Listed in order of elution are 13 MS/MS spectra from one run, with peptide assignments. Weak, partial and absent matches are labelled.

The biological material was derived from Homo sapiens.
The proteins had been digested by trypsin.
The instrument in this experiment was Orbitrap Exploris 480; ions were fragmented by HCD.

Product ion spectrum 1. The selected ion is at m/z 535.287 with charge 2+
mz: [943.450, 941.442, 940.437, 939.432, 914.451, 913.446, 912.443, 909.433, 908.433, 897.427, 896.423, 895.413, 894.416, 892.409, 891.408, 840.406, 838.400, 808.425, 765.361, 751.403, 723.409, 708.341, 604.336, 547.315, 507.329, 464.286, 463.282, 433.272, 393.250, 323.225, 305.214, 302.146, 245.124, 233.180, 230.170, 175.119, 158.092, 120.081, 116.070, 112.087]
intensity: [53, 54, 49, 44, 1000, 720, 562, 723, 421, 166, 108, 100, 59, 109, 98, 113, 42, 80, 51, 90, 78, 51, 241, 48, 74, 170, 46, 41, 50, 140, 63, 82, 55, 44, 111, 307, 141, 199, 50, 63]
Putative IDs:
1. (tmtpro)-GAGGGFGSR (99%)
Peak labels: 112.087 = imm. R-NH3 | 120.081 = imm. F | 158.092 = y1-NH3 | 175.119 = y1 | 245.124 = y2-NH3 | 302.146 = y3-NH3 | 305.214 = whole tag | 433.272 = b2 | 547.315 = b4 | 604.336 = b5 | 708.341 = y8 | 723.409 = a6 | 751.403 = b6 | 808.425 = b7

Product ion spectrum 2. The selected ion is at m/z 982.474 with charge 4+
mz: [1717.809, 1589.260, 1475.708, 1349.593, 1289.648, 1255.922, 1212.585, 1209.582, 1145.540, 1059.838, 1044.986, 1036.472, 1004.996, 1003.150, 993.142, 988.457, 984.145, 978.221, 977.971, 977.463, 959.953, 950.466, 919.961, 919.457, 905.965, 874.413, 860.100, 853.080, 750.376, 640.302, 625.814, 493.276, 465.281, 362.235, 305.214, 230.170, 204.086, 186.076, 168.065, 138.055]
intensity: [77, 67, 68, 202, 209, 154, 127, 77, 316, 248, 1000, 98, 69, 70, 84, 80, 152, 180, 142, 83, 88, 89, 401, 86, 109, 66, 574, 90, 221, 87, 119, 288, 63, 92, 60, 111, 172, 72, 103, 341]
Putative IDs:
1. (tmtpro)-GMP(ox)GSP(ox)GGP(ox)GSDGK(tmtpro)P(ox)GPP(ox)GSQGESGRP(ox)GP(ox)PGPSGPR (40%)
2. anything else (60%)
Peak labels: 305.214 = whole tag | 362.235 = b1 | 465.281 = a2 | 493.276 = b2 | 625.814 = y13(2+) | 640.302 = y20(3+) | 750.376 = b5 | 860.100 = y24(3+) | 919.961 = b14(2+) | 950.466 = y10 | 959.953 = y20(2+) | 977.463 = b8 | 977.971 = precursor-H2O(4+) | 978.221 = precursor-NH3(4+) | 984.145 = y28(3+) | 988.457 = y21(2+) | 993.142 = b26(3+) | 1003.150 = y29(3+) | 1004.996 = b16(2+) | 1036.472 = y22-NH3(2+) | 1044.986 = y22(2+) | 1059.838 = y31(3+) | 1145.540 = y34(3+) | 1289.648 = y24(2+) | 1349.593 = b12 | 1475.708 = y28(2+) | 1589.260 = y31(2+) | 1717.809 = y34(2+)

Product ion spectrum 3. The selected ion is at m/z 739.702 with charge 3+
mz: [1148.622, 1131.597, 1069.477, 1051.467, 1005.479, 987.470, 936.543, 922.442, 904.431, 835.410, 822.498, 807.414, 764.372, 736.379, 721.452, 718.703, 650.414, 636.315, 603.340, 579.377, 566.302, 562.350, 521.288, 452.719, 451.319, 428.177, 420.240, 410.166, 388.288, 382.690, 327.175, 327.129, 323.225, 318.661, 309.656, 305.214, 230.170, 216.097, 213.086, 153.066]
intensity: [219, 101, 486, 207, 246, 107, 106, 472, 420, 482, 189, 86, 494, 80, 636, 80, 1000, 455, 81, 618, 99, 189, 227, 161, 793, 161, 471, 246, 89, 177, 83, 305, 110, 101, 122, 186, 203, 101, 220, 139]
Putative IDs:
1. (tmtpro)-N(deam)TDQASM(ox)PDNTAAQK(tmtpro) (99%)
Peak labels: 213.086 = internal PD | 216.097 = internal NT | 305.214 = whole tag | 327.129 = internal PDN | 420.240 = b1 | 428.177 = internal PDNT | 451.319 = y1 | 521.288 = b2 | 562.350 = y2-NH3 | 566.302 = y8-NH3(2+) | 579.377 = y2 | 636.315 = b3 | 650.414 = y3 | 721.452 = y4 | 736.379 = a4 | 764.372 = b4 | 807.414 = a5 | 822.498 = y5 | 835.410 = b5 | 904.431 = b6-H2O | 922.442 = b6 | 936.543 = y6 | 1005.479 = b7-CH4SO | 1051.467 = b7-H2O | 1069.477 = b7 | 1131.597 = y8-NH3 | 1148.622 = y8

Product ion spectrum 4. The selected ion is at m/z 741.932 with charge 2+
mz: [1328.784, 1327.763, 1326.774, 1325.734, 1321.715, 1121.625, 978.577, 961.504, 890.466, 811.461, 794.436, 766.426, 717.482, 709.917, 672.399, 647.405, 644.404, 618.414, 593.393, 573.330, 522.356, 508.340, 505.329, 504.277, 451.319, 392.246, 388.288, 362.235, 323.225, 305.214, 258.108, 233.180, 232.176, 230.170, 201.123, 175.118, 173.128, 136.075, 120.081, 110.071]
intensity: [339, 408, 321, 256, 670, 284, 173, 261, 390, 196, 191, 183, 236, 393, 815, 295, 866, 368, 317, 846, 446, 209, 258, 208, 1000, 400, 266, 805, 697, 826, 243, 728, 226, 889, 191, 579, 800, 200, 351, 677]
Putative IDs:
1. (tmtpro)-GPGGVW(diox)AAK(tmtpro) (90%)
Peak labels: 305.214 = whole tag | 362.235 = b1 | 451.319 = y1 | 504.277 = y7-NH3(2+) | 505.329 = y2-NH3 | 522.356 = y2 | 573.330 = b4 | 593.393 = y3 | 644.404 = a5 | 672.399 = b5 | 794.436 = y4-NH3 | 811.461 = y4 | 890.466 = b6 | 961.504 = b7 | 1121.625 = y8

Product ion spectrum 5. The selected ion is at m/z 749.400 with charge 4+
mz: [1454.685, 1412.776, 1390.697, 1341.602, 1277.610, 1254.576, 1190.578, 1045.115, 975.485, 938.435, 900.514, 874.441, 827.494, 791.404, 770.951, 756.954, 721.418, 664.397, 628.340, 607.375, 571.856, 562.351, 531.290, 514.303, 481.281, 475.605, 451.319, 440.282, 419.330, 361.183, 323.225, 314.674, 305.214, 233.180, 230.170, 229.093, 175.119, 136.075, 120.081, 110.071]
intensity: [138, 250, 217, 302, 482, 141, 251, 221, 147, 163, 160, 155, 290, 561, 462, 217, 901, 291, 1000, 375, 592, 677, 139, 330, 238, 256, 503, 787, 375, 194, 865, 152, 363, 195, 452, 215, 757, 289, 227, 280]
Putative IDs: unassigned

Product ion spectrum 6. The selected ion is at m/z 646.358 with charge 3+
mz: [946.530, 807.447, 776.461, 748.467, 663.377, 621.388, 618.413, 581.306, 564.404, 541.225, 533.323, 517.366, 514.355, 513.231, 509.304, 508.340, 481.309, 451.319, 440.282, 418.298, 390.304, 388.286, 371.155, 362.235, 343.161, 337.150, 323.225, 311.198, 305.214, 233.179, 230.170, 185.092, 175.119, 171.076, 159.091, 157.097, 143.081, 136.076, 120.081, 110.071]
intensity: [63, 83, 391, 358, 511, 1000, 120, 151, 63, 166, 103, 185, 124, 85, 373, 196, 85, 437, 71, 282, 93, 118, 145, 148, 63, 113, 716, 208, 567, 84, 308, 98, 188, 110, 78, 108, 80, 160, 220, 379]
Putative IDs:
1. (tmtpro)-GFPGLP(ox)GPSGEP(ox)GK(tmtpro) (75%)
2. anything else (25%)
Peak labels: 120.081 = imm. F | 143.081 = internal P(ox)G-CO | 157.097 = internal PS-CO | 171.076 = internal P(ox)G | 185.092 = internal PS | 305.214 = whole tag | 311.198 = y3(2+) | 362.235 = b1 | 371.155 = internal PSGE | 451.319 = y1 | 481.309 = a2 | 508.340 = y2 | 509.304 = b2 | 541.225 = internal P(ox)GPSGE | 581.306 = y9(2+) | 621.388 = y3 | 663.377 = b4 | 748.467 = a5 | 776.461 = b5 | 807.447 = y5 | 946.530 = b7

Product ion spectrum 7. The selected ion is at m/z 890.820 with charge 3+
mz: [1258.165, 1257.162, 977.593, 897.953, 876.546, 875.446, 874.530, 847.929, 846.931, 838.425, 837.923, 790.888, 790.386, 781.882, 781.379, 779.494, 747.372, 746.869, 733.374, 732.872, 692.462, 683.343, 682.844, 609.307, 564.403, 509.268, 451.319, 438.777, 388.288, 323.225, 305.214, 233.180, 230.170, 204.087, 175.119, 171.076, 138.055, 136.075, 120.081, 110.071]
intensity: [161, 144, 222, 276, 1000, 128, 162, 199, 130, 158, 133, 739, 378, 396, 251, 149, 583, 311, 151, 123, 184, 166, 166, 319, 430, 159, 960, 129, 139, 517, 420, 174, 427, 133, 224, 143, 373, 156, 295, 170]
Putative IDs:
1. (tmtpro)-SRGEGPEAEFQSLTPSQIK(tmtpro) with an M+1 precursor (99%)
Peak labels: 120.081 = imm. F | 305.214 = whole tag | 438.777 = y5(2+) | 451.319 = y1 | 509.268 = b7(2+) | 564.403 = y2 | 609.307 = b9(2+) | 682.844 = b10(2+) | 683.343 = b10(2+) isotope | 692.462 = y3 | 746.869 = b11(2+) | 747.372 = b11(2+) isotope | 779.494 = y4 | 781.379 = b12-H2O(2+) | 781.882 = b12-H2O(2+) isotope | 790.386 = b12(2+) | 790.888 = b12(2+) isotope | 837.923 = b13-H2O(2+) | 838.425 = b13-H2O(2+) isotope | 846.931 = b13(2+) | 876.546 = y5 | 977.593 = y6

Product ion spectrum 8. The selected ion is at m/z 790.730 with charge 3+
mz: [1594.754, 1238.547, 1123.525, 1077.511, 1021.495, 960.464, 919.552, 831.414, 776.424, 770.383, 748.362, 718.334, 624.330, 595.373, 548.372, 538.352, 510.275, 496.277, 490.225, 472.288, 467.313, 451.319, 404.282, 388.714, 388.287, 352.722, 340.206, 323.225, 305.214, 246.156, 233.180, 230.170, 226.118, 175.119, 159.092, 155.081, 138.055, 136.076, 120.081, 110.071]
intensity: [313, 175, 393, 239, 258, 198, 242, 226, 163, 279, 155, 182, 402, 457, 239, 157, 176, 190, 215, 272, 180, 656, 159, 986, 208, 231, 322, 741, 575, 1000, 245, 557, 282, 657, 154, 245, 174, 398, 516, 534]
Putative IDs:
1. (tmtpro)-RAEDGSVIDYELIDQ(deam)DAR (98%)
Peak labels: 136.076 = imm. Y | 175.119 = y1 | 246.156 = y2 | 305.214 = whole tag | 388.714 = b4(2+) | 490.225 = y4 | 510.275 = b7(2+) | 624.330 = b9(2+) | 718.334 = y6 | 770.383 = b11(2+) | 776.424 = b4 | 831.414 = y7 | 960.464 = y8 | 1123.525 = y9 | 1238.547 = y10 | 1594.754 = y14

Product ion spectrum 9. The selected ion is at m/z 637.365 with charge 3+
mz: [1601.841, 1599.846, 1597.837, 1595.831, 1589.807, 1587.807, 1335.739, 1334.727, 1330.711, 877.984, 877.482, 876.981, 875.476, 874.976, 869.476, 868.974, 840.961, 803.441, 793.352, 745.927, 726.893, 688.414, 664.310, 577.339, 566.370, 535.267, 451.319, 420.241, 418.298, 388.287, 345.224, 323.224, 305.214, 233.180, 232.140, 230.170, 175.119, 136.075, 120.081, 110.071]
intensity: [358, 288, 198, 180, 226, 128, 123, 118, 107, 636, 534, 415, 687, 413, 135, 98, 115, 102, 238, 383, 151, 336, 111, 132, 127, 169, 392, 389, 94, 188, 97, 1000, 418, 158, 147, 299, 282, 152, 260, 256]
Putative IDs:
1. (tmtpro)-N(deam)DEELNK(tmtpro)LLGR (99%)
Peak labels: 175.119 = y1 | 232.140 = y2 | 305.214 = whole tag | 345.224 = y3 | 420.241 = b1 | 535.267 = b2 | 664.310 = b3 | 688.414 = y9(2+) | 726.893 = b7(2+) | 745.927 = y10(2+) | 793.352 = b4

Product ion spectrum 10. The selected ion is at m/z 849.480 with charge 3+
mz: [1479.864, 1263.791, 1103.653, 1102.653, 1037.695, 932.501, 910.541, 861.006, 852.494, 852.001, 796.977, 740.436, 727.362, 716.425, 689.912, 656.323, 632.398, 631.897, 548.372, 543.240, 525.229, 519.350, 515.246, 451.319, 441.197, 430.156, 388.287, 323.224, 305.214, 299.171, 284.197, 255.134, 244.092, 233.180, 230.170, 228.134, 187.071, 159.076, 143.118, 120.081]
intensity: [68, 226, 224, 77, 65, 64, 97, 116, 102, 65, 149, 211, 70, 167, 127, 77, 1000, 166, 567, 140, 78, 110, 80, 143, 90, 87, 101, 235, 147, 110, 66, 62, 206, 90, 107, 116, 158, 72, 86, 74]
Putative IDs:
1. DAGEGLLAVQITDPEGK(tmtpro)PK(tmtpro) (99%)
Peak labels: 159.076 = a2 | 187.071 = b2 | 228.134 = internal VQ | 244.092 = b3 | 284.197 = internal GLL | 299.171 = internal AVQ | 305.214 = whole tag | 430.156 = b5 | 451.319 = y1 | 515.246 = a6 | 519.350 = y4(2+) | 525.229 = b6-H2O | 543.240 = b6 | 548.372 = y2 | 632.398 = y6(2+) | 656.323 = b7 | 689.912 = y7(2+) | 716.425 = internal PEGK(tmtpro) | 727.362 = b8 | 740.436 = y8(2+) | 796.977 = y9(2+) | 852.001 = y10-H2O(2+) | 852.494 = y10-NH3(2+) | 861.006 = y10(2+) | 910.541 = y11(2+) | 1037.695 = y4 | 1263.791 = y6 | 1479.864 = y8

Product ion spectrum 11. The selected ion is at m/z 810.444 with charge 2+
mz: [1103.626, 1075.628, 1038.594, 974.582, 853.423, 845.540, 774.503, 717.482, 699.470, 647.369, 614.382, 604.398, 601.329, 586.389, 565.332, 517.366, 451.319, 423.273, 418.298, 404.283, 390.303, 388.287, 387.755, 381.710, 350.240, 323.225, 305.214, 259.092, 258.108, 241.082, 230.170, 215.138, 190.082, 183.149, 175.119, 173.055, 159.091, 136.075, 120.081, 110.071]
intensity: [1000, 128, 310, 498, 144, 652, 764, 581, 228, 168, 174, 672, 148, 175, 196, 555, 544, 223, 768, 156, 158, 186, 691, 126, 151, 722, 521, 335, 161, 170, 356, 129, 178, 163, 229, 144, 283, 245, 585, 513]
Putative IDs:
1. (tmtpro)-LVSIGAEEIVDGN (99%)
Peak labels: 173.055 = y2-NH3 | 190.082 = y2 | 241.082 = internal EE-H2O | 258.108 = internal GAE | 259.092 = internal EE | 305.214 = whole tag | 390.303 = a1 | 418.298 = b1 | 517.366 = b2 | 586.389 = b3-H2O | 604.398 = b3 | 699.470 = b4-H2O | 717.482 = b4 | 774.503 = b5 | 845.540 = b6 | 974.582 = b7 | 1075.628 = a8 | 1103.626 = b8

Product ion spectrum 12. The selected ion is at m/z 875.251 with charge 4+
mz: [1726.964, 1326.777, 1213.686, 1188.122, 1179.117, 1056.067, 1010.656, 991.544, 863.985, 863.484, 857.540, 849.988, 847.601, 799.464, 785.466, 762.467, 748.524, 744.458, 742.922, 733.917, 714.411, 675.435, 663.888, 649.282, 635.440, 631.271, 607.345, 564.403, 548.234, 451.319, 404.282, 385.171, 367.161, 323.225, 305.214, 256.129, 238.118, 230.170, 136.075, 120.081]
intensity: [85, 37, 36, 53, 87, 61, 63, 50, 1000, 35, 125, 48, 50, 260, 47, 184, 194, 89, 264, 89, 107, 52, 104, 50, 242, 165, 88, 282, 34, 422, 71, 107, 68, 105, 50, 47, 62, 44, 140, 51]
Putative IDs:
1. (tmtpro)-PRPGVTEATITGLEPGTEYTIYVIALK(tmtpro) (99%)
Peak labels: 136.075 = imm. Y | 238.118 = internal PGT-H2O | 256.129 = internal PGT | 305.214 = whole tag | 385.171 = internal EPGT | 451.319 = y1 | 548.234 = internal PGTEY | 564.403 = y2 | 607.345 = b9(2+) | 635.440 = y3 | 649.282 = internal PGTEYT | 663.888 = b10(2+) | 714.411 = b11(2+) | 733.917 = b12-H2O(2+) | 742.922 = b12(2+) | 748.524 = y4 | 799.464 = b13(2+) | 863.985 = b14(2+) | 991.544 = b17(2+) | 1010.656 = y6 | 1056.067 = b18(2+) | 1179.117 = b20-H2O(2+) | 1188.122 = b20(2+) | 1213.686 = b9 | 1326.777 = b10 | 1726.964 = b14

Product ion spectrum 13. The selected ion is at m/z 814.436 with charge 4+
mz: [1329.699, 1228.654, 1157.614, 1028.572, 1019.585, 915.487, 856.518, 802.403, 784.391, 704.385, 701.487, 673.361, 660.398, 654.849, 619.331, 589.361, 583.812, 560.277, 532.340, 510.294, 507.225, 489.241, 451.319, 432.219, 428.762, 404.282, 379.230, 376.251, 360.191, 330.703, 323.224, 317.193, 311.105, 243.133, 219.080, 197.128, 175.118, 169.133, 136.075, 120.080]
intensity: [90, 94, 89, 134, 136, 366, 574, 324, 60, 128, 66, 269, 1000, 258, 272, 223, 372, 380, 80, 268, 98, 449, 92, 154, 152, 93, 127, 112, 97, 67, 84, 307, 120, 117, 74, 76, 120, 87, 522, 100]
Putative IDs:
1. (tmtpro)-VGAGAPVYM(ox)AAVLEYLTAEILELAGN(deam)AAR (99%)
Peak labels: 136.075 = imm. Y | 169.133 = internal PV-CO | 175.118 = y1 | 197.128 = internal PV | 219.080 = internal M(ox)A | 243.133 = internal LE | 311.105 = internal YM(ox) | 317.193 = y3 | 360.191 = internal PVY | 404.282 = b1 | 432.219 = y4 | 489.241 = y5 | 507.225 = internal PVYM(ox) | 532.340 = b3 | 560.277 = y6 | 589.361 = b4 | 660.398 = b5 | 673.361 = y7 | 784.391 = y8-H2O | 802.403 = y8 | 856.518 = b7 | 915.487 = y9 | 1019.585 = b8 | 1028.572 = y10 | 1157.614 = y11 | 1228.654 = y12 | 1329.699 = y13